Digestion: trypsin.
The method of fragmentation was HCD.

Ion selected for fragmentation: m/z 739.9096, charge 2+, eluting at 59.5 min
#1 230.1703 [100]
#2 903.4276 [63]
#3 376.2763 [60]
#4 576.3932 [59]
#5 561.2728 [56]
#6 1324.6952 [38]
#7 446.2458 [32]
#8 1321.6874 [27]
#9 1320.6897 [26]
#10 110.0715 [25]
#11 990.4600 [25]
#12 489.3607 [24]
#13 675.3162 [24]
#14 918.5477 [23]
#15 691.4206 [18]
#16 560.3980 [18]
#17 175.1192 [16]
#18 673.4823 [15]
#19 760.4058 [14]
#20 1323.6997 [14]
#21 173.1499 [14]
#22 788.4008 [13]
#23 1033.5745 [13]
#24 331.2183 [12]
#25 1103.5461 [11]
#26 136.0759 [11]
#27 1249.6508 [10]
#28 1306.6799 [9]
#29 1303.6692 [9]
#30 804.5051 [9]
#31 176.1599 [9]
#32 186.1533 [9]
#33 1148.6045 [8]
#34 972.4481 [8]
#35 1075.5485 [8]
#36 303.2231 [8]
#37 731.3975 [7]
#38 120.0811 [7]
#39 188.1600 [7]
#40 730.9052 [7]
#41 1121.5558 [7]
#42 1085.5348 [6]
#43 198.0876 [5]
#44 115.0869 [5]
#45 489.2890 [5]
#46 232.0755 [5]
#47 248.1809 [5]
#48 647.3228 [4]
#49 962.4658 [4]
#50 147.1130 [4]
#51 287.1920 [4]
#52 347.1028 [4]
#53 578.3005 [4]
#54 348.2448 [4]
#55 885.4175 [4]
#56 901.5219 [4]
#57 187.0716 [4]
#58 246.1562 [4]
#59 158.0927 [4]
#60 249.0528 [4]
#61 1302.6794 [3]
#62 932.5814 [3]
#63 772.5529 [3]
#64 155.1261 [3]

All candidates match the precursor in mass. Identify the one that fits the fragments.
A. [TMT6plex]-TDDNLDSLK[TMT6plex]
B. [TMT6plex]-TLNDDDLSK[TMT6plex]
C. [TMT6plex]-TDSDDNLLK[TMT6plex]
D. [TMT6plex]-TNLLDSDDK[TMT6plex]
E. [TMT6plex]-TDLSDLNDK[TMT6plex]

Select A ([TMT6plex]-TDDNLDSLK[TMT6plex]).

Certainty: 99%
Ion assignments:
tag ion: 230.17
b(6): 903.43
y(1): 376.28
y(3): 576.39
b(3): 561.27
b(2): 446.25
b(7): 990.46
y(2): 489.36
b(4): 675.32
y(6): 918.55
y(4): 691.42
a(5): 760.41
b(5): 788.40
y(7): 1033.57
b(1): 331.22
b(8): 1103.55
y(5): 804.51
y(8): 1148.60
b(7)-H2O: 972.45
a(8): 1075.55
a(1): 303.22
p-NH3++: 731.40
p-H2O++: 730.91
b(8)-H2O: 1085.53
a(4): 647.32
a(7): 962.47
b(6)-H2O: 885.42
y(6)-NH3: 901.52